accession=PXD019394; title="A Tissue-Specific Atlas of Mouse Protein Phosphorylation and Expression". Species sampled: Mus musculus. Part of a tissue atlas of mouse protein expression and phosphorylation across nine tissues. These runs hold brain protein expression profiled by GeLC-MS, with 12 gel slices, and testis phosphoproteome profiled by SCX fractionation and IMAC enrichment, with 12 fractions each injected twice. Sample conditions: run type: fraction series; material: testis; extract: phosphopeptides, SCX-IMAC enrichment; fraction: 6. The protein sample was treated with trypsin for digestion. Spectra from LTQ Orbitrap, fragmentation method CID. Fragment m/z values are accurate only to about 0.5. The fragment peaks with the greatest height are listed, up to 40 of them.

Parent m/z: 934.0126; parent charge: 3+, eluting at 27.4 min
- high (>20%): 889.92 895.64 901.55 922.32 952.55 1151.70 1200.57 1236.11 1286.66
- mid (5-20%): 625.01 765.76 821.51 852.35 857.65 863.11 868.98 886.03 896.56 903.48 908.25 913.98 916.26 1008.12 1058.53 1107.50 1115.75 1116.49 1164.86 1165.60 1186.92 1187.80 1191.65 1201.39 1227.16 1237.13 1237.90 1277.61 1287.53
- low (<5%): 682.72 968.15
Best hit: NNTAADT[+79.9663]EDEES[+79.9663]DGEDRGGGTSGSLR (weak); else NNTAADT[+79.9663]EDEESDGEDRGGGTS[+79.9663]GSLR (very weak); else NNTAADT[+79.9663]EDEESDGEDRGGGTSGS[+79.9663]LR (very weak); else NNTAADT[+79.9663]EDEESDGEDRGGGT[+79.9663]SGSLR (very weak)
The site of the modification is ambiguous.
Peak identities (first sequence): y(12) (1191.65), y(13)++ (625.01), y(14)++ (682.72), y(15)++ (765.76), y(18)++ (952.55), y(20)++ (1107.50), y(22)++ (1200.57), y(23)++ (1236.11), y(24)++ (1286.66), y(17)-H2O++ (886.03), y(18)-H3PO4++ (903.48), y(19)-H3PO4++ (968.15), y(19)-H2O++ (1008.12), y(20)-H3PO4++ (1058.53), y(21)-H3PO4++ (1115.75), y(22)-H3PO4++ (1151.70), y(23)-H3PO4++ (1186.92), y(23)-H2O++ (1227.16), y(24)-H2O++ (1277.61), y(21)++ or b(23)-H3PO4++ (1164.86), precursor-H3PO4+++ (901.55)